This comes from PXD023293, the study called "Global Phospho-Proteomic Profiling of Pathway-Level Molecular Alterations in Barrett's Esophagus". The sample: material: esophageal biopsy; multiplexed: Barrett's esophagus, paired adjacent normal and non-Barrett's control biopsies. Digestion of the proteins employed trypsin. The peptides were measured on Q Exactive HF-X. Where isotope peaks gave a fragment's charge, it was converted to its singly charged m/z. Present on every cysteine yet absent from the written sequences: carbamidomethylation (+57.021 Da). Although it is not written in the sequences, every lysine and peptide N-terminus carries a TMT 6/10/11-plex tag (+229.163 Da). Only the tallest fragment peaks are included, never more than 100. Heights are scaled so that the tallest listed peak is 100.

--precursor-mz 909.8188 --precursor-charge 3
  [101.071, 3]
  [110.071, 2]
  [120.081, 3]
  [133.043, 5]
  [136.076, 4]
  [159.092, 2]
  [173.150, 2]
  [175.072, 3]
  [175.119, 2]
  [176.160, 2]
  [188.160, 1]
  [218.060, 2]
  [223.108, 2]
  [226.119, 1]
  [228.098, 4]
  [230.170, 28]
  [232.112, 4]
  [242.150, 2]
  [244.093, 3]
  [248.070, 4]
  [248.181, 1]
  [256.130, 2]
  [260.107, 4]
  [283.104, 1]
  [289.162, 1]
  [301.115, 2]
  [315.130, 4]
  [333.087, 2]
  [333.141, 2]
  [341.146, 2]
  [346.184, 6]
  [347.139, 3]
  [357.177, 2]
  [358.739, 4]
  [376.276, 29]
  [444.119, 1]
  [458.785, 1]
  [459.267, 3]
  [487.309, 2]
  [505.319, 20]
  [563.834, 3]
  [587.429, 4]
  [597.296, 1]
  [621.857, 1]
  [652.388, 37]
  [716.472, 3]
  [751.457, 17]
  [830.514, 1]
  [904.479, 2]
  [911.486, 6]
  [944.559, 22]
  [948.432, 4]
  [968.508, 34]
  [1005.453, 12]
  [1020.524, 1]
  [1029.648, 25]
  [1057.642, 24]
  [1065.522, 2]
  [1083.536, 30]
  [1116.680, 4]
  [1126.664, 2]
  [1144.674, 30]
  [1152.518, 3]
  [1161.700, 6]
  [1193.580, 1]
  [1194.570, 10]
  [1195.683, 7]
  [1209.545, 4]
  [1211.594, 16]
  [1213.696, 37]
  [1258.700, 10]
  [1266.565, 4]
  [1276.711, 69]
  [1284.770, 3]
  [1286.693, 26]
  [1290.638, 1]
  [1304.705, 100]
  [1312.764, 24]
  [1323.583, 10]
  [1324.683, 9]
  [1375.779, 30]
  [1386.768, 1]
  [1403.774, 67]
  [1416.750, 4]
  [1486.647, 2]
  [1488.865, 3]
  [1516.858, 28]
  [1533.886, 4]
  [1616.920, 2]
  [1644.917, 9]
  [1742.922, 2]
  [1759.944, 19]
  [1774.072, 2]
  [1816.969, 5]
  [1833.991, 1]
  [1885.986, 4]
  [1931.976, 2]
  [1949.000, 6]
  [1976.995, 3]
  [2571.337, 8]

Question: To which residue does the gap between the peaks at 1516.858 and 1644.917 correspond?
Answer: That is a gap of 128.059, so it matches glutamine (Q) (residue mass 128.059).

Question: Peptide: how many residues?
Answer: It contains 19 residues.

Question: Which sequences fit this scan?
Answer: KEGGGGISCVLQDGCVFEK, almost certain, 99%

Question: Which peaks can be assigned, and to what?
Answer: 101.071 = Imm-Q | 120.081 = Imm-F | 133.043 = Imm-C(cam) | 218.060 = GC internal | 230.170 = cleaved tag | 232.112 = CV-CO internal | 242.150 = LQ internal | 244.093 = QD internal | 248.070 = SC internal | 260.107 = CV internal | 301.115 = QDG internal | 333.087 = DGC internal | 347.139 = SCV internal | 357.177 = LQD internal | 358.739 = b2++ | 376.276 = y1+ | 487.309 = y2-H2O+ | 505.319 = y2+ | 563.834 = b8-H2O++ | 587.429 = b1+ | 597.296 = y8-H2O++ | 652.388 = y3+ | 716.472 = b2+ | 751.457 = y4+ | 830.514 = b4+ | 911.486 = y5+ | 944.559 = b6+ | 968.508 = y6+ | 1029.648 = a7+ | 1057.642 = b7+ | 1065.522 = y7-H2O+ | 1083.536 = y7+ | 1116.680 = a8+ | 1126.664 = b8-H2O+ | 1144.674 = b8+ | 1193.580 = y8-H2O+ | 1194.570 = y8-NH3+ | 1211.594 = y8+ | 1276.711 = a9+ | 1286.693 = b9-H2O+ | 1304.705 = b9+ | 1324.683 = y9+ | 1375.779 = a10+ | 1403.774 = b10+ | 1488.865 = a11+ | 1516.858 = b11+ | 1616.920 = a12+ | 1644.917 = b12+ | 1742.922 = b13-NH3+ | 1759.944 = b13+ | 1816.969 = b14+ | 1949.000 = a15+ | 1976.995 = b15+

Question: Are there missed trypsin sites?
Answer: The count is 1, after K1.

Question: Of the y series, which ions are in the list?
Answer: y1, y2, y3, y4, y5, y6, y7, y8 and y9.

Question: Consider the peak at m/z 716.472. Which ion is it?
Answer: Ion: b2+. m/z: 716.472. Corresponds to the first 2 residues (KE), charge 1+.